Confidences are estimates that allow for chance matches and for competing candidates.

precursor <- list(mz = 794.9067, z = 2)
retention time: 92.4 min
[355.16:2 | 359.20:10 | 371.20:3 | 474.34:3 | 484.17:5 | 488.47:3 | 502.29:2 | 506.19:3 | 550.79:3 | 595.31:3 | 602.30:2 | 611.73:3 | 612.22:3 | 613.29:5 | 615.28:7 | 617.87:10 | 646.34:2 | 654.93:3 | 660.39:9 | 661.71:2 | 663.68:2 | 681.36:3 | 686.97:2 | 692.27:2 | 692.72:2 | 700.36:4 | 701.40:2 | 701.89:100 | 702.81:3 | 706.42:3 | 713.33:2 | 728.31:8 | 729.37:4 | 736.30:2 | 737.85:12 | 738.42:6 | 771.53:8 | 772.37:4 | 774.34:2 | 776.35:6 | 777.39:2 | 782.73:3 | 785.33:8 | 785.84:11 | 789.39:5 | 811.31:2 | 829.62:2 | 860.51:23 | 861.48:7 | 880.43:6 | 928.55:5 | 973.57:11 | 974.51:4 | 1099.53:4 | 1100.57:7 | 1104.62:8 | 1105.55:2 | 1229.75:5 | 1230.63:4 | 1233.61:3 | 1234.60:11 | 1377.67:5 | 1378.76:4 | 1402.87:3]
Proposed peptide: LPSGEMIAESVDIAR via the M+1 peak
Certainty: 90%
Modifications: none
Elemental formula: C67H114N18O24S
Share of listed intensity explained: 36%
Precursor neutral mass: 1587.799 Da (M+1 peak)
Annotated peaks: b4 = 355.16, y3 = 359.20, y4 = 474.34, b5 = 484.17, b6 = 615.28, y6 = 660.39, a7 = 700.36, b7 = 728.31, b7 M+1 = 729.37, y14 2+ = 737.85, p-H2O 2+ = 785.33, y7 = 789.39, y8 = 860.51, y8 M+1 = 861.48, b9 = 928.55, y9 = 973.57, y9 M+1 = 974.51, y10 = 1104.62, y10 M+1 = 1105.55, y11 = 1233.61, y13 = 1377.67, y13 M+1 = 1378.76

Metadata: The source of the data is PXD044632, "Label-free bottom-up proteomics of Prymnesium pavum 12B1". The material is from Prymnesium parvum. The sample: strain: 12B1; material: lyophilized cell pellet; extract: tryptic peptides (urea/SDS lysate). Digestion protease: trypsin. Spectra were acquired by CID fragmentation; the instrument was Orbitrap Fusion. The fragment scans are low resolution (about ±0.5 m/z).